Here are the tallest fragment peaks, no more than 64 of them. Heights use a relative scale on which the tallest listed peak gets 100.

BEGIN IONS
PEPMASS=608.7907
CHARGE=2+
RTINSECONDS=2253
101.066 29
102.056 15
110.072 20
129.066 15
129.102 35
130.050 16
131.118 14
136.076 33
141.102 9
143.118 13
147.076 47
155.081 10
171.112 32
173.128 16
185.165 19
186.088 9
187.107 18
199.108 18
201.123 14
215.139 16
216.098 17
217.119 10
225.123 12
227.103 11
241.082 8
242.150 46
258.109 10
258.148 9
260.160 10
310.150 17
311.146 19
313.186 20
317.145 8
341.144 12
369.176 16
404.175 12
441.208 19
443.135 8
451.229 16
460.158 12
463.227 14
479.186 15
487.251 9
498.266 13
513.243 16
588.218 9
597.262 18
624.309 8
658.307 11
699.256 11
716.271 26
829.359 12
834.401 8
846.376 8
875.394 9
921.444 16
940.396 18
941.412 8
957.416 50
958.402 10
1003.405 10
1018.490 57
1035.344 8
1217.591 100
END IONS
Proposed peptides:
1. IQAGQC(+57.02)GNQIGA (possible)
2. LQAGQC(+57.02)GNQIGA (possible)
Measured neutral mass: 1215.567 Da
Annotated peaks (first sequence): [(129.07, "y(2)-H2O"), (147.08, "y(2)"), (225.12, "b(2)-NH3"), (242.15, "b(2)"), (260.16, "y(3)"), (313.19, "b(3)"), (460.16, "internal QC(+57.02)GN"), (498.27, "b(5)"), (829.36, "b(8)"), (940.40, "b(9)-NH3"), (957.42, "b(9)"), (958.40, "y(10)-NH3")]

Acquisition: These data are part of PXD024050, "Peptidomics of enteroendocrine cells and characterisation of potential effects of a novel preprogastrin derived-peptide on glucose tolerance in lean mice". The biological material was derived from Mus musculus. The peptides went into the measurement without being digested by a protease. Spectra from Q Exactive.